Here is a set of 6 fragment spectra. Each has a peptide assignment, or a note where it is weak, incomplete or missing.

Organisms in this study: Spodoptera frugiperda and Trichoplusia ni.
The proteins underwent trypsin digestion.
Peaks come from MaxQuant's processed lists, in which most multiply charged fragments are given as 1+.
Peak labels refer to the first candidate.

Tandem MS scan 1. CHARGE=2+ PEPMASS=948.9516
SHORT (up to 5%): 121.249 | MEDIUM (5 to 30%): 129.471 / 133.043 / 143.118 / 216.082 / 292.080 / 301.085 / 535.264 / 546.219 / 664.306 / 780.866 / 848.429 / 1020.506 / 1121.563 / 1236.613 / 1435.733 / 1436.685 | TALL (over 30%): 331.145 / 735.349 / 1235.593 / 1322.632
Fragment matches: {"133.043": "imm C(cam)", "143.118": "a2", "292.080": "int C[+57.0215]M", "331.145": "b3", "535.264": "y4", "664.306": "y5", "735.349": "y6", "848.429": "y7", "1020.506": "y9", "1121.563": "y10", "1235.593": "y11", "1322.632": "y12", "1435.733": "y13"}
Plausible peptides:
* AVC[+57.0215]MLSNTTAIAEAW[+15.9949]SR, 70%
* another sequence or form, 30%

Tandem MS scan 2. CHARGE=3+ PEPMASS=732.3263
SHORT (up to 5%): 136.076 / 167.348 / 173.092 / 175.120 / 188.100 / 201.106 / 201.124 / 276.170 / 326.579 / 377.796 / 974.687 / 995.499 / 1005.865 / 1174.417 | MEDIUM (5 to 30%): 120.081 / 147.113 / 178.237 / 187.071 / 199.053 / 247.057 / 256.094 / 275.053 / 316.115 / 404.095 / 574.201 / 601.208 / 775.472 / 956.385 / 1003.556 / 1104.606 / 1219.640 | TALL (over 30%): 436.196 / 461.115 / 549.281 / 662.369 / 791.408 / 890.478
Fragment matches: {"175.120": "y1", "187.071": "int EG", "247.057": "a2", "275.053": "b2", "276.170": "y2", "404.095": "b3", "436.196": "y3", "461.115": "b4", "549.281": "y4", "574.201": "b5", "662.369": "y5", "791.408": "y6", "890.478": "y7", "1003.556": "y8", "1104.606": "y9", "1174.417": "b11-H2O", "1219.640": "y10"}
Plausible peptides:
* C[+39.9949]MEGLGTDEDTLVEILC[+57.0215]TR, 75%
* another sequence or form, 25%

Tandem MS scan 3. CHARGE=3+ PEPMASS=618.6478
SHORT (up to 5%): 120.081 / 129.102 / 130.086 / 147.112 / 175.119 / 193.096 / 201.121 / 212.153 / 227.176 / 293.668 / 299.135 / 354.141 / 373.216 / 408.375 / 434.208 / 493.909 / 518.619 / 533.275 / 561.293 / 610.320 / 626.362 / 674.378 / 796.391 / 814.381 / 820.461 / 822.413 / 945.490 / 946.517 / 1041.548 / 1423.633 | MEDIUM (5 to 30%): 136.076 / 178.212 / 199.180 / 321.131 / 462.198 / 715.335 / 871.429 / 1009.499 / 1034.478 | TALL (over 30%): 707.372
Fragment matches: {"129.102": "y1-H2O", "130.086": "y1-NH3", "136.076": "imm Y", "147.112": "y1", "299.135": "int PSN", "462.198": "int PSNY", "561.293": "y10-H2O(2+)", "610.320": "y5", "707.372": "y6", "715.335": "b7", "796.391": "b8-H2O", "814.381": "b8", "820.461": "y7", "871.429": "b9", "1034.478": "b10"}
Plausible peptides:
* VKDEN[+0.9840]GAVGYIPSNYVK, 80%
* another sequence or form, 20%

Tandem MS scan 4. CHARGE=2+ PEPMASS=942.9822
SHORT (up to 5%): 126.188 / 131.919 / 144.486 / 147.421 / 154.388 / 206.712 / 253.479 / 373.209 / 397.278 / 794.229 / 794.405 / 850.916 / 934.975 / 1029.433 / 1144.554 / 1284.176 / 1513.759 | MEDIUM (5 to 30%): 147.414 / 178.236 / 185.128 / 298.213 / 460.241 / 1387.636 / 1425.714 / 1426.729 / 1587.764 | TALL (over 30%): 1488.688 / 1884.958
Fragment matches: {"185.128": "b2", "298.213": "b3", "373.209": "y3", "397.278": "b4", "460.241": "y4", "850.916": "y16(2+)", "1144.554": "y10", "1387.636": "y13", "1425.714": "b14", "1488.688": "y14", "1587.764": "y15", "1884.958": "precursor"}
Plausible peptides:
* LALVTGGEIVSTFDSPEK with a sodium ion in place of a proton (+21.982 Da) (unlocalised), 40%
* another sequence or form, 60%

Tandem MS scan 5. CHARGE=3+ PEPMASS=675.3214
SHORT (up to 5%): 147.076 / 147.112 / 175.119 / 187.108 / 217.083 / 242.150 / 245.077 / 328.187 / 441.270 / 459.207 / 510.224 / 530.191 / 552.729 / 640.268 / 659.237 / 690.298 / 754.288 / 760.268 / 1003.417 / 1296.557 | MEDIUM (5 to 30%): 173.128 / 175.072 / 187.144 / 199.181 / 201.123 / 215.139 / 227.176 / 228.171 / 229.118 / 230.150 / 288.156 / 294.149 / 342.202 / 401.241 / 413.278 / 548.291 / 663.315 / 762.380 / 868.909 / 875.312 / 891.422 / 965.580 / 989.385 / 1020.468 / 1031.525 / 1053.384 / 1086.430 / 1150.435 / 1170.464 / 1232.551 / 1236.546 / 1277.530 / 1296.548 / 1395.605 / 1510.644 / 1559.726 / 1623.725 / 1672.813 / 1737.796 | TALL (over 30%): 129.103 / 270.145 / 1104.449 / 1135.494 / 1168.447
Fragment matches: {"129.103": "y1-H2O", "147.076": "a2", "147.112": "y1", "175.072": "b2", "230.150": "y2-CH4SO", "270.145": "b3-H2O", "288.156": "b3", "294.149": "y2", "328.187": "int LDV", "342.202": "int ILD", "401.241": "b4", "441.270": "int ILDV", "510.224": "y4", "530.191": "int PW[+15.9949]DD", "640.268": "y10-NH3(2+)", "659.237": "int PW[+15.9949]DDE", "690.298": "y6-CH4SO", "754.288": "y6", "868.909": "y14(2+)", "1053.384": "y8-H2O", "1104.449": "y9-CH4SO", "1150.435": "y9-H2O", "1168.447": "y9", "1232.551": "y10-CH4SO", "1296.548": "y10", "1395.605": "y11", "1510.644": "y12", "1559.726": "y13-CH4SO", "1623.725": "y13", "1672.813": "y14-CH4SO"}
Plausible peptides:
* SSIILDVKPW[+15.9949]DDETDM[+15.9949]K, 65%
* another sequence or form, 35%

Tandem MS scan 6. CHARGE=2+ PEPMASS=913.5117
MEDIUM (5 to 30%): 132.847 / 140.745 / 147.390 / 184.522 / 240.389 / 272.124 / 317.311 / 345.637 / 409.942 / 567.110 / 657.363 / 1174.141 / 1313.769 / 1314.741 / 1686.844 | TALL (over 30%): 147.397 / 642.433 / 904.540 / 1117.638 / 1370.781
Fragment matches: {"272.124": "b3", "642.433": "y6", "904.540": "y8", "1117.638": "y11", "1313.769": "y13", "1370.781": "y14"}
Plausible peptides:
* EAAALGPVGGVFN[+0.9840]LAAVLR, 90%
PTMs: deamidation on N13
Monoisotopic mass: 1825.0098 Da
Share of listed intensity explained: 63%